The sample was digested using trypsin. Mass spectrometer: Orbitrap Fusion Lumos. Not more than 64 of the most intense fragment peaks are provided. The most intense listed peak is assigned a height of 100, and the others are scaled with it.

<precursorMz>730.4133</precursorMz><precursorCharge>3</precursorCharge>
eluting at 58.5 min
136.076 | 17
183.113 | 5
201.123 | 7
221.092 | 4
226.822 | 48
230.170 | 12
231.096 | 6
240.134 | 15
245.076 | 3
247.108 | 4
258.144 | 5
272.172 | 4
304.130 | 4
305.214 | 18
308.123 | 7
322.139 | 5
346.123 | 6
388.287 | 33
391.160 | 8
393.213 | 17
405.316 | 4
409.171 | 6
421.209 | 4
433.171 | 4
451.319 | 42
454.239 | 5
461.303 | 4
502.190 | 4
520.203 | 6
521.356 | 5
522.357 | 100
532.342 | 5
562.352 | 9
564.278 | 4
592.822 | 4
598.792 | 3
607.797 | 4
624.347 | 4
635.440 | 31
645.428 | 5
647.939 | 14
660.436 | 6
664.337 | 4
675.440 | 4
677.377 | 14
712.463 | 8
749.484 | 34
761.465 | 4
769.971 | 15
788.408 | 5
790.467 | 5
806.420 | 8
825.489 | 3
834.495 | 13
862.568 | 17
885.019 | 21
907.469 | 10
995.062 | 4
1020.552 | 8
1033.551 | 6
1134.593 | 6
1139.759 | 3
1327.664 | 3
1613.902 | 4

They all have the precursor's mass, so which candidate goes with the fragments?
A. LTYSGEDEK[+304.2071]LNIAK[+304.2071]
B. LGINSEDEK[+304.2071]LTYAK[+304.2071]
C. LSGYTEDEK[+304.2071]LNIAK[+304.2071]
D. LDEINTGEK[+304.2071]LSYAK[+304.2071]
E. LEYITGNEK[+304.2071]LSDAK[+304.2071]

C

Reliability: near certain, 99%
Assigned peaks: 451.319: y1+, 522.357: y2+, 635.440: y3+, 749.484: y4+, 862.568: y5+, 647.939: y6++, 712.463: y7++, 769.971: y8++, 834.495: y9++, 885.019: y10++, 995.062: y12++, 201.123: b2+, 258.144: b3+, 421.209: b4+, 1327.664: b9+, 664.337: b9++, 761.465: y8-NH3++, 825.489: y9-H2O++, 183.113: b2-H2O+, 240.134: b3-H2O+, 393.213: a4+, 221.092: internal GY, 231.096: internal TE, 245.076: internal ED, 304.130: internal GYT-H2O, 308.123: internal SGY, 322.139: internal GYT, 346.123: internal TED, 409.171: internal SGYT, 562.352: internal EK[+304.2071], 660.436: internal K[+304.2071]LN, 675.440: internal EK[+304.2071]L, 677.377: internal DEK[+304.2071], 790.467: internal DEK[+304.2071]L, 806.420: internal EDEK[+304.2071], 136.076: Imm-Y, 305.214: tag ion